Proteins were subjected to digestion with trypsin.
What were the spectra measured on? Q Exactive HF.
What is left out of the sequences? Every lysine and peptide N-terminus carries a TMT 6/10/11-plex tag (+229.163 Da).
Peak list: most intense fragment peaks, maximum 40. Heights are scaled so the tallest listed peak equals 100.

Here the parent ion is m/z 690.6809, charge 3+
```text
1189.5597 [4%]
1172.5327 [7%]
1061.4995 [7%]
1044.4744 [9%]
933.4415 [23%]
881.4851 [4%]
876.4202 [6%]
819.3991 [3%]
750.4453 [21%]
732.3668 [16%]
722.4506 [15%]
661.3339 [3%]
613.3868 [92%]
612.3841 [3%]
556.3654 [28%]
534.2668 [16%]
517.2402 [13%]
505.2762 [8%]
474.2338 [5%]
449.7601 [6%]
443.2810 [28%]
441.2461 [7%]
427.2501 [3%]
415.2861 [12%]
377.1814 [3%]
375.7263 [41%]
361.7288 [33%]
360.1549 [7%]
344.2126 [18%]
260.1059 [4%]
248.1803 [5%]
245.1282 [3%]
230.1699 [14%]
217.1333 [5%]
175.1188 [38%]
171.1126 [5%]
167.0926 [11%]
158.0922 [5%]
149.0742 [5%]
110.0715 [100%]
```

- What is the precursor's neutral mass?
  It is 2069.021 Da, since (m/z − 1.00728) × 3 gives that value.

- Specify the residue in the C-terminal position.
  R = arginine.

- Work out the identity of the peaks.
  175.1188 y1 +R, 534.2668 y4 +PFD, 732.3668 y6 +PT, 819.3991 y7 +S, 876.4202 y8 +G, 933.4415 y9 +G, 1061.4995 y10 +Q, 1189.5597 y11 +Q, 344.2126 b1 +N, 443.2810 b2 +V, 556.3654 b3 +L, 613.3868 b4 +G, 750.4453 b5 +H, 375.7263 b5++, 881.4851 b6 +M, 441.2461 b6++, 505.2762 b7++ +Q, 158.0922 y1-NH3, 517.2402 y4-NH3, 1044.4744 y10-NH3, 1172.5327 y11-NH3, 661.3339 b11-NH3++, 415.2861 a2, 722.4506 a5, 171.1126 internal-LG, 217.1333 internal-PF-CO, 245.1282 internal-PF, 260.1059 internal-MQ, 360.1549 internal-PFD, 110.0715 imm. H, 230.1699 intact tag

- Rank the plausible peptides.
  NVLGHMQQGGSPTPFDR - near certain, 99%

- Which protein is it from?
  ATP-dependent 6-phosphofructokinase, muscle type (PFKM, Q867C9), residues 657 to 673.

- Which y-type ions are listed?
  y1, y4, y6, y7, y8, y9, y10 and y11.